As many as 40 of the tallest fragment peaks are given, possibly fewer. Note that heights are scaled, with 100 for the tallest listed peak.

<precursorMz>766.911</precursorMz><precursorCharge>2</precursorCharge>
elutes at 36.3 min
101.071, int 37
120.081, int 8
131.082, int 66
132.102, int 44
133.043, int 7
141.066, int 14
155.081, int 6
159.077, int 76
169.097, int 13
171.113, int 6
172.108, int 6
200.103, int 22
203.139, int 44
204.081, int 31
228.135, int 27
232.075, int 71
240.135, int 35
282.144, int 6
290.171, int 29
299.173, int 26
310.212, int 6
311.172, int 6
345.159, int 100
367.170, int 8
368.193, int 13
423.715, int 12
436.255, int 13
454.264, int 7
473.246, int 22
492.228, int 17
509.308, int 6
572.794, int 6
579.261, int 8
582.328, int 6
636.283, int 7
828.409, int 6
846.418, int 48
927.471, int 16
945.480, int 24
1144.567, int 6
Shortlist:
  C[+57.0215]ALFSGPLVQAVSAL (99%)
Intensity explained: 83%
From protein: Talin rod domain-containing protein 1 (TLNRD1, Q9H1K6)
Residues: 247-261
Organism: Homo sapiens
Observed mass: 1531.807 Da
Residues the ladder does not order: C1-A2, P7-L8, Q10-V12
Fragment matches: b3 (345.159); int SA (159.077); b2 (232.075); int SA-CO (131.082); b8 (846.418); y2 (203.139); y1 (132.102); imm(Q) (101.071); a2 (204.081); y3 (290.171); int VQ (228.135); int VQA (299.173); b9 (945.480); int QA (200.103); b4 (492.228); b9-H2O (927.471); int SA-H2O (141.066); imm(F) (120.081); b5 (579.261); b6 (636.283); a1 (133.043); int QA-CO (172.108); int GP (155.081); b8-H2O (828.409); int PLVQA (509.308); int PLV (310.212); int AV (171.113)

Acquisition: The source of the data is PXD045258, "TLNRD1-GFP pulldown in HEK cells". The sample material stems from Homo sapiens. Sample details: strain: HEK293T; material: cell lysate; genotype: transient expression of GFP-TLNRD1; treatment: GFP-TLNRD1 bait; medium: DMEM with 10% fetal bovine serum; extract: GFP-Trap pulldown. Digestion enzyme: trypsin. Setup: Orbitrap Fusion Lumos, HCD.